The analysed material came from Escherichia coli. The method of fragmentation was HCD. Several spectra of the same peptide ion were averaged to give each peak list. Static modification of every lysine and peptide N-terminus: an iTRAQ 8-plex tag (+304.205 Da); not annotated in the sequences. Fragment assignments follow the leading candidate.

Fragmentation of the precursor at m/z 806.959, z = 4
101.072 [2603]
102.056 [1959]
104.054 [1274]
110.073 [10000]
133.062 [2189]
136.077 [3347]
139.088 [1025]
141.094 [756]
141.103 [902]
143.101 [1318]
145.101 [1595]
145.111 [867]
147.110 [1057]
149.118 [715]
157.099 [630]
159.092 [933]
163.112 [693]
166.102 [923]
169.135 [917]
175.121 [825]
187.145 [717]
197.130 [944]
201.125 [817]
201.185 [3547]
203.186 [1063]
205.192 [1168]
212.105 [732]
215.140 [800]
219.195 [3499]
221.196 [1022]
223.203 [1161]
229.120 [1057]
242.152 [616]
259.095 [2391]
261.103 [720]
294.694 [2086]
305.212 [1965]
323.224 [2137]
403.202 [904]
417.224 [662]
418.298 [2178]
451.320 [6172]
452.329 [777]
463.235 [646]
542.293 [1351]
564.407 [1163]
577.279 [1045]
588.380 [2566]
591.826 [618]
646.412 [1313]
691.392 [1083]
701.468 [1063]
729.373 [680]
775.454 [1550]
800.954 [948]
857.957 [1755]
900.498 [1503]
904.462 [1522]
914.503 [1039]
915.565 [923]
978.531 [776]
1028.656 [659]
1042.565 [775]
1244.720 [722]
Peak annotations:
y1: 451.320
y2: 588.380
y2++: 294.694
y3: 701.468
y5: 915.565
y6: 1028.656
b1: 418.298
b3: 646.412
b4: 775.454
b9: 1244.720
b10++: 691.392
b13++: 857.957
b14++: 914.503
b15++: 978.531
b16++: 1042.565
imm(Q): 101.072
imm(E): 102.056
imm(H): 110.073
tag ion: 305.212
y1 M+1: 452.329
Rank 1: ILDEPTTGLHFADIQQLLDVLHK [high]
Explained intensity: 44%
Protein match: UvrABC system protein A (uvrA, P0A698)
Residues: 855-877
Protein's organism: Escherichia coli